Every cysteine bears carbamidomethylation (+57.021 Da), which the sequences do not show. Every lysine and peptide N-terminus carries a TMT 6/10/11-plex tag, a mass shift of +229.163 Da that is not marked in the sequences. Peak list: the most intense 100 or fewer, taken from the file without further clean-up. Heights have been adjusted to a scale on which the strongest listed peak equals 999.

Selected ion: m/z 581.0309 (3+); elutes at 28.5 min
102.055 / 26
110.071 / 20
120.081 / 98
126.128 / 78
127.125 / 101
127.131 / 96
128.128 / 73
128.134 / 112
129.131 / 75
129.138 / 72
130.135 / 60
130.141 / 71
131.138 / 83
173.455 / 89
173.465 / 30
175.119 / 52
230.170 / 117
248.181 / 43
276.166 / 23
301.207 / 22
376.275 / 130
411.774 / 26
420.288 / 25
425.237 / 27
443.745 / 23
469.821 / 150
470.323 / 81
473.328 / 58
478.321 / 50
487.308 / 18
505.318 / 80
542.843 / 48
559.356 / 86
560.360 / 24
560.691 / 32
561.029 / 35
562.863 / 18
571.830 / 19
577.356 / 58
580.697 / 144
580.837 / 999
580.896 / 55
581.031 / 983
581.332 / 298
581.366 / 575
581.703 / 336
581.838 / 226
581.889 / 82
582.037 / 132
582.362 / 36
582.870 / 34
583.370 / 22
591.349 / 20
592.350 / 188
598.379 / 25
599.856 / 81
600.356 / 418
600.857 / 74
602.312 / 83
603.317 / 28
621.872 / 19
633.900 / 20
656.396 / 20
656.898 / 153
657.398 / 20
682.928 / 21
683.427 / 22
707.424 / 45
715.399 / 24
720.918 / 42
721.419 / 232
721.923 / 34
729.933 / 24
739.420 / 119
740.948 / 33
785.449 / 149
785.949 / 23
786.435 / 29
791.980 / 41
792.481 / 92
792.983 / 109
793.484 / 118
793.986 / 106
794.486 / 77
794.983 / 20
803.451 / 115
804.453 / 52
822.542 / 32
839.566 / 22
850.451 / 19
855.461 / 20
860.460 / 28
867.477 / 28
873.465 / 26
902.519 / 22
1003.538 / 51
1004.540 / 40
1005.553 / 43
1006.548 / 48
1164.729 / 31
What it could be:
1. FSLPEVPLRPK, probability 0.99
Mods: only the fixed ones
Monoisotopic mass: 1740.0704 Da
Error: +0.3 ppm
Explained intensity: 42%
Cleavages seen: 6 of 10
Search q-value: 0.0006
Species: Homo sapiens
Measured neutral mass: 1740.071 Da
Residues whose order the peaks leave open: S2-L3, P4-E5, P7-R9
Explained peaks: 102.055 imm E | 120.081 imm F | 126.128 tag reporter | 127.125 tag reporter | 127.131 tag reporter | 128.128 tag reporter | 128.134 tag reporter | 129.131 tag reporter | 129.138 tag reporter | 130.135 tag reporter | 130.141 tag reporter | 131.138 tag reporter | 230.170 whole tag | 376.275 y1+ | 411.774 y5-NH3++ | 420.288 y5++ | 469.821 y6++ | 470.323 y6++ M+1 | 473.328 y2+ | 577.356 b3+ | 581.031 precursor+++ | 581.366 precursor+++ M+1 | 581.703 precursor+++ M+2 | 582.037 precursor+++ M+3 | 656.396 b4-H2O+ | 682.928 y10++ | 683.427 y10++ M+1 | 803.451 b5+ | 804.453 b5+ M+1 | 822.542 y5-NH3+ | 839.566 y5+ | 902.519 b6+ | 1164.729 y8+

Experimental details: The origin of the sample is Homo sapiens. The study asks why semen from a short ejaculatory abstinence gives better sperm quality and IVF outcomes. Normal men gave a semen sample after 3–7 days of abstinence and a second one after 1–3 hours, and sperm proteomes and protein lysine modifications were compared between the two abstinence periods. Experimental condition: material: sperm from semen; clinical group: normal. enzyme=trypsin. Setup: Orbitrap Fusion, HCD.